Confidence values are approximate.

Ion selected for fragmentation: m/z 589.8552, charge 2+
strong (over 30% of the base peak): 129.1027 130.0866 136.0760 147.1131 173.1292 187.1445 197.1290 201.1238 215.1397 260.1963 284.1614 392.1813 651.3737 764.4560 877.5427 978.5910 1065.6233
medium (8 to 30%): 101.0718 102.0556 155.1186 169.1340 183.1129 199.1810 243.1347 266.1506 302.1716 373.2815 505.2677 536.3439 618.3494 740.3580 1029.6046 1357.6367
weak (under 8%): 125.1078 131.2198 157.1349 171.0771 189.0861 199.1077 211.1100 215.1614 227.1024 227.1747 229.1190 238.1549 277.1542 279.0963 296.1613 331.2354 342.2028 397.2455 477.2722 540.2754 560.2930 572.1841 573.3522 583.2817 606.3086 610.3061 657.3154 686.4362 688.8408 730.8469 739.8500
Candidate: LSTLIDYLLK 99%
Chemical formula: C56H95N11O16 | Precursor mass error: +0.0 ppm | Cleavages seen: 9 of 9 | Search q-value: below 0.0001 | Protein's organism: Bacillus subtilis | Order not fixed by the main ion series: none
Explained peaks: 129.1027 y1-18, 130.0866 y1-17, 136.0760 Imm-Y, 147.1131 y1, 171.0771 internal-ST-18, 173.1292 a2, 183.1129 b2-18, 187.1445 internal-TL-28, 189.0861 internal-ST, 197.1290 internal-TL-18, 199.1810 internal-LI-28, 201.1238 b2, 215.1397 internal-TL, 227.1747 internal-LI, 229.1190 internal-ID, 260.1963 y2, 277.1542 internal-YL, 279.0963 internal-DY, 284.1614 b3-18, 302.1716 b3, 342.2028 internal-LID, 373.2815 y3, 392.1813 internal-IDY, 397.2455 b4-18, 505.2677 internal-LIDY, 536.3439 y4, 651.3737 y5, 764.4560 y6, 877.5427 y7, 978.5910 y8, 1065.6233 y9

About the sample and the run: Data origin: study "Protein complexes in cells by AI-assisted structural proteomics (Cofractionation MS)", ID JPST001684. Sample: Bacillus subtilis subsp. subtilis str. 168. Sample conditions: strain: 168. The protease used was trypsin. Instrument: Q Exactive.